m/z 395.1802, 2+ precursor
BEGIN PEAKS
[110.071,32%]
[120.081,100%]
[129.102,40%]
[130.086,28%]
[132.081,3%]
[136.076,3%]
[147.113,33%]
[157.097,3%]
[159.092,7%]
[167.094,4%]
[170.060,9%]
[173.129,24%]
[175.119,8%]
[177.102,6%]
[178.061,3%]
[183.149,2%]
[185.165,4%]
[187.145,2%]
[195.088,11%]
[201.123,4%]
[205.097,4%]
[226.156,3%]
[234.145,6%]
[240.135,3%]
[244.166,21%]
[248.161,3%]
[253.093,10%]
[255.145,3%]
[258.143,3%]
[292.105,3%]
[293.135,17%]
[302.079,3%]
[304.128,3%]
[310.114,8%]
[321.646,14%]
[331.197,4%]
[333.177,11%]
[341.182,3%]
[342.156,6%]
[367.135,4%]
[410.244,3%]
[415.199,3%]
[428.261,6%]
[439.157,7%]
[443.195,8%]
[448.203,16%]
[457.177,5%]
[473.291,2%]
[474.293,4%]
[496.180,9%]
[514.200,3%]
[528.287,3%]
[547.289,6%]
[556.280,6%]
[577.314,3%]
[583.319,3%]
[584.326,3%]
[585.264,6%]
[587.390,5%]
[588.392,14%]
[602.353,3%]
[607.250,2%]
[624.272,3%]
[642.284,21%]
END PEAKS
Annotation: 110.071 (imm. H), 120.081 (imm. F), 129.102 (y1-H2O), 130.086 (y1-NH3), 147.113 (y1), 167.094 (GH-CO internal), 177.102 (a2), 195.088 (GH internal), 205.097 (b2), 253.093 (HD internal), 258.143 (y2-H2O), 293.135 (y5^2), 310.114 (GHD internal), 321.646 (y6^2), 333.177 (y3), 342.156 (b3), 367.135 (GHDG internal), 439.157 (HDGE internal), 448.203 (y4), 514.200 (b5), 585.264 (y5), 624.272 (y6-H2O), 642.284 (y6)
Call: FGHDGEK, 0.99
Formula: C34H48N10O12; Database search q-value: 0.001; Protein match: Laminin subunit alpha-3 (LAMA3, Q16787); Residues: 3073-3079

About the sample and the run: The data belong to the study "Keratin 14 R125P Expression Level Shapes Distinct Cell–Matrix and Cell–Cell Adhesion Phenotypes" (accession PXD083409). The sample material stems from Homo sapiens. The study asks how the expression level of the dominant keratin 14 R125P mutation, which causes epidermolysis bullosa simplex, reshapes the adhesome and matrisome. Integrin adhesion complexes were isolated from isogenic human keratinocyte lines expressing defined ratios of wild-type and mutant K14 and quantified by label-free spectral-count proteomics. Experimental condition: material: integrin adhesion complexes from keratinocytes; time: 72 h culture; extract: DTBP-crosslinked integrin adhesion complex isolation, in-gel trypsin digestion. The digestion used trypsin. Data were collected on Q Exactive HF.